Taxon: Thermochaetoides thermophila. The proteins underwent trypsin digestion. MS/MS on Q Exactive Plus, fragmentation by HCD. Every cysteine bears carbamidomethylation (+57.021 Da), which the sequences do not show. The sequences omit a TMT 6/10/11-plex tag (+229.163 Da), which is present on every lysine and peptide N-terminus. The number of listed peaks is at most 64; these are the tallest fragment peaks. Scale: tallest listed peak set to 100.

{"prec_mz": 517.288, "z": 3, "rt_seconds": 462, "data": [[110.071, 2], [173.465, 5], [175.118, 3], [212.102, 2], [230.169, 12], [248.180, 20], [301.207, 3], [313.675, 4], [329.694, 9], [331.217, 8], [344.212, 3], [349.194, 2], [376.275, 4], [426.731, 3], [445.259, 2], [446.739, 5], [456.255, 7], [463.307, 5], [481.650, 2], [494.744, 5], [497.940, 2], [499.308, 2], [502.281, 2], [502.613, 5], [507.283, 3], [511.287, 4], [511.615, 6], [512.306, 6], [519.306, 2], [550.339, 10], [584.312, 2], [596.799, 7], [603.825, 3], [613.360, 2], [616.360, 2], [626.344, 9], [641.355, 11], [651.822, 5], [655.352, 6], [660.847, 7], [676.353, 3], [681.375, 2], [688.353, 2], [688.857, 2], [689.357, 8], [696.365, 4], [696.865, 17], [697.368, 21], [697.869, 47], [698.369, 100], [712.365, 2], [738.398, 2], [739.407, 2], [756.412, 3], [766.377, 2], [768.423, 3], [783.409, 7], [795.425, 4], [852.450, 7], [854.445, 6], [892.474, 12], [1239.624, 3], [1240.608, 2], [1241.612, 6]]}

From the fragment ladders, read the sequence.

Charge 3+ and m/z 517.288 put the neutral mass of the precursor at 1548.842 Da.

The y series goes from the C-terminus, and its starting value is water plus a proton (19.018):
y1 376.275: +357.257 = K(+229.16)
y2 463.307: +87.032 = S
y3 550.339: +87.032 = S
y4 681.375: +131.036 = M
y5 738.398: +57.023 = G
y6 795.425: +57.027 = G
y7 892.474: +97.049 = P
Remainder from the last y ion to MH+: 657.38 = a gap, not read here

In the b series, reading runs from the N-terminus and begins at a proton (1.007):
b1 344.212: +343.205 = N with the terminal +229.16
b2 445.259: +101.047 = T
b3 502.281: +57.022 = G

Across the two ladders, b 502.281 to the complement of y 892.474: 156.10 = R

Matched to NTGRPGGMSSK, 1548.845 Da calc.

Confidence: 99%
Identified fragments: int PGG (212.102), intact tag (230.169), b4 2+ (329.694), b1 (344.212), y1 (376.275), b7-NH3 2+ (426.731), b2 (445.259), y7 2+ (446.739), y2 (463.307), b3 (502.281), precursor-H2O 3+ (511.287), precursor-NH3 3+ (511.615), y3 (550.339), y10 2+ (603.825), b4-NH3 (641.355), y4 (681.375), y5 (738.398), y6 (795.425), b7-NH3 (852.450), y7 (892.474)
Probable second peptide in the scan: APNNAAQAQPPSR/3 at m/z 517.61, with y1 (175.118), y4 (456.255), y5 (584.312), b4 (626.344), y6 (655.352), b6 (768.423), y7 (783.409), y8 (854.445)